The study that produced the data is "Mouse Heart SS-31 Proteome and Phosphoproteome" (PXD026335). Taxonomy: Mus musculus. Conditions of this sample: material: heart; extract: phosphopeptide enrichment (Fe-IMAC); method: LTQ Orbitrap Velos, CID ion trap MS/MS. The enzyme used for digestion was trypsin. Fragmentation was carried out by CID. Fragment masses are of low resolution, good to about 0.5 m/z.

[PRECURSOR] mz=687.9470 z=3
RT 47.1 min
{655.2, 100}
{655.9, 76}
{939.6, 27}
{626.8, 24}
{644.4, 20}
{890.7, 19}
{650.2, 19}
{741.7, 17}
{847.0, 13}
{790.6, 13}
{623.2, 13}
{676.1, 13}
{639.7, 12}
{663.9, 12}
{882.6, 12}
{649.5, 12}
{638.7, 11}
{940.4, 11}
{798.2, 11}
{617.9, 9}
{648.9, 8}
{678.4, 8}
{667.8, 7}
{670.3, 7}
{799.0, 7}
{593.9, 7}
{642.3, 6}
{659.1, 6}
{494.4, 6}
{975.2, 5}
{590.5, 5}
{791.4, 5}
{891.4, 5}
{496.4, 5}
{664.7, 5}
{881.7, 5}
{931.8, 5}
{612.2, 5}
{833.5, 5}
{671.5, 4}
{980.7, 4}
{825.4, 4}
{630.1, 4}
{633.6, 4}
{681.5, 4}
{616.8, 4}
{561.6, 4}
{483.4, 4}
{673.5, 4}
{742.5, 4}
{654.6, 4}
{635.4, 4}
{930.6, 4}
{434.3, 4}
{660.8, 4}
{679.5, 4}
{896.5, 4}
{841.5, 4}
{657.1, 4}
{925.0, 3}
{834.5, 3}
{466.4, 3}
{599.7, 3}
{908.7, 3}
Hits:
- LANALS[+79.9663]EDT[+79.9663]GPSSYPSHR: long shot, 30%
- LANALS[+79.9663]EDTGPSS[+79.9663]YPSHR: long shot, 25%
- LANALS[+79.9663]EDTGPS[+79.9663]SYPSHR: long shot, 15%
Fragment matches under the best match:
{655.2, 100} = precursor-H3PO4+++
{655.9, 76} = ?
{939.6, 27} = y16++
{626.8, 24} = y16+++
{644.4, 20} = ?
{890.7, 19} = ?
{650.2, 19} = ?
{741.7, 17} = ?
{847.0, 13} = y14++
{790.6, 13} = y13++
{623.2, 13} = ?
{676.1, 13} = ?
{639.7, 12} = ?
{663.9, 12} = ?
{882.6, 12} = y15++
{649.5, 12} = ?
{638.7, 11} = ?
{940.4, 11} = ?
{798.2, 11} = ?
{617.9, 9} = ?
{648.9, 8} = ?
{678.4, 8} = ?
{667.8, 7} = ?
{670.3, 7} = ?
{799.0, 7} = ?
{593.9, 7} = ?
{642.3, 6} = ?
{659.1, 6} = ?
{494.4, 6} = ?
{975.2, 5} = ?
{590.5, 5} = ?
{791.4, 5} = ?
{891.4, 5} = ?
{496.4, 5} = y4+
{664.7, 5} = ?
{881.7, 5} = ?
{931.8, 5} = ?
{612.2, 5} = ?
{833.5, 5} = ?
{671.5, 4} = ?
{980.7, 4} = ?
{825.4, 4} = ?
{630.1, 4} = ?
{633.6, 4} = ?
{681.5, 4} = ?
{616.8, 4} = ?
{561.6, 4} = ?
{483.4, 4} = b5+
{673.5, 4} = ?
{742.5, 4} = ?
{654.6, 4} = ?
{635.4, 4} = ?
{930.6, 4} = ?
{434.3, 4} = ?
{660.8, 4} = ?
{679.5, 4} = ?
{896.5, 4} = ?
{841.5, 4} = ?
{657.1, 4} = ?
{925.0, 3} = ?
{834.5, 3} = ?
{466.4, 3} = ?
{599.7, 3} = ?
{908.7, 3} = ?